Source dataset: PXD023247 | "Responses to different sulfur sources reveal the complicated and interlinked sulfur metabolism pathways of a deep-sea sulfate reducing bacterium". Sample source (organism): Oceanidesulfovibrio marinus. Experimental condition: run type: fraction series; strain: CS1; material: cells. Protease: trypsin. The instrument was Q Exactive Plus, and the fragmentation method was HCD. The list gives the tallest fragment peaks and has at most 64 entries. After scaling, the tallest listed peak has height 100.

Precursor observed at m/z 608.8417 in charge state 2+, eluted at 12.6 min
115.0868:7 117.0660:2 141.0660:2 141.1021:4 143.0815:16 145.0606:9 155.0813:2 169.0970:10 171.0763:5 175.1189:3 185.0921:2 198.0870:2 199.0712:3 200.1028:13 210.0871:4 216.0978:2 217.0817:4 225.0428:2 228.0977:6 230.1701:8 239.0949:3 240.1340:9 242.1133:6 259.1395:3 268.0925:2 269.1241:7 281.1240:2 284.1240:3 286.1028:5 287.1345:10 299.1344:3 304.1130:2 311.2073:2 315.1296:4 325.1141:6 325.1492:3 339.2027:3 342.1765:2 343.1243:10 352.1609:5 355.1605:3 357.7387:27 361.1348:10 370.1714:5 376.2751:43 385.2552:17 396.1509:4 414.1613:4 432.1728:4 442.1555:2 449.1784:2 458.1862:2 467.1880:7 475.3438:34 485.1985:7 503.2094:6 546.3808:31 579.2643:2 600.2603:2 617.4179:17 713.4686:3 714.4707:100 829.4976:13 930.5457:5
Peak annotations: {"376.2751": "y1", "475.3438": "y2", "546.3808": "y3", "617.4179": "y4", "714.4707": "y5", "357.7387": "y5^2", "829.4976": "y6", "930.5457": "y7", "143.0815": "b2", "200.1028": "b3", "287.1345": "b4", "503.2094": "b6", "600.2603": "b7", "269.1241": "b4-18", "370.1714": "b5-18", "485.1985": "b6-18", "115.0868": "a2", "259.1395": "a4", "117.0660": "internal GS-28", "141.1021": "internal PA-28", "145.0606": "internal GS", "169.0970": "internal PA", "198.0870": "internal AGS-18", "199.0712": "internal TD-18", "216.0978": "internal AGS", "217.0817": "internal TD", "240.1340": "internal PAA", "284.1240": "internal DPA", "286.1028": "internal STD-18", "304.1130": "internal STD", "339.2027": "internal PAAV", "355.1605": "internal DPAA", "361.1348": "internal GSTD", "230.1701": "tag ion"}
Proposed sequence: AAGSTDPAAVK[+229.1629] (near certain)
PTMs: a TMT 6/10/11-plex tag on K11
Molecular formula: C49[13C]4H90N13[15N]O18
Calculated mass: 1215.6662 Da
Mass error: +2.2 ppm
Bonds covered: 9 of 10
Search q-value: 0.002
Source protein: Branched-chain amino acid ABC transporter substrate-binding protein (DQK91_04950, A0A6P1ZNW6)
Residues: 318-328
Taxon: Oceanidesulfovibrio marinus
Observed mass: 1215.669 Da
Stretches of unproven order: none